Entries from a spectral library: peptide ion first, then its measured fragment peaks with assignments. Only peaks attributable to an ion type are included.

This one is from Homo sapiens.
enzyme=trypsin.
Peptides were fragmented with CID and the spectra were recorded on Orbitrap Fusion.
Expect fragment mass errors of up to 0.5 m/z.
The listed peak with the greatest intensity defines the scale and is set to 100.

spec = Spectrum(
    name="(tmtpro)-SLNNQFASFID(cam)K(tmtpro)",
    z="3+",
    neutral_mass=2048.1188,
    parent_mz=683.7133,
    mass_to_charge=[451.30, 485.91, 504.91, 540.40, 574.76, 583.98, 623.38, 624.35, 648.53, 657.36, 713.77, 719.44, 736.46, 737.42, 861.45, 883.53, 970.57, 1079.54, 1148.62],
    intensity=[6, 5, 18, 34, 15, 14, 54, 11, 100, 13, 35, 5, 29, 9, 4, 5, 6, 5, 5],
    assignment=["y1", "y5^2", "b6^2", "b7^2", "b8-H2O^2", "b8^2", "y2", "y2 13C", "b9-H2O^2", "b9^2", "b10^2", "y3-NH3", "y3", "y3 13C", "b5", "y4", "y5", "b7", "b8-H2O"]
)
Est. probability: 90%